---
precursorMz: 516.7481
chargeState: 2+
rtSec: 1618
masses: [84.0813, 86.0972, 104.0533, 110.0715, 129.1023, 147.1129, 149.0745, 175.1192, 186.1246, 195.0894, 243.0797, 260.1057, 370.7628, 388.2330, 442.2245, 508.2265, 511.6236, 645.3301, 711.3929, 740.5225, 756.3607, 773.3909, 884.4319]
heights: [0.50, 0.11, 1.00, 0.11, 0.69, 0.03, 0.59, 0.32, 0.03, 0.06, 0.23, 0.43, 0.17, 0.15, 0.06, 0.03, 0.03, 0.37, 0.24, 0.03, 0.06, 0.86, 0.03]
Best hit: MQQQEAAAR
P(correct): 98%
Alternative assignments: none found
Mods: none
Chemical formula: C40H69N15O15S
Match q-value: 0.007
Protein match: Transcriptional regulator, GntR family (PP_0486, Q88QK4)
Position in protein: 371-379
Species: Pseudomonas putida
Measured neutral mass: 1031.482 Da
Order not fixed by the main ion series: M1-Q2, Q4-E5
Peak labels: imm. M 104.0533, y1 175.1192, b2-NH3 243.0797, b2 260.1057, y4 388.2330, y8-H2O(2+) 442.2245, precursor-NH3(2+) 508.2265, y6 645.3301, y7-NH3 756.3607, y7 773.3909, y8-NH3 884.4319

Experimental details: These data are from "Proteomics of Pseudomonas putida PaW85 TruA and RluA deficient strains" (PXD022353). The sample was prepared from Pseudomonas putida KT2440. Digested with trypsin. What were the spectra measured on? LTQ Orbitrap XL.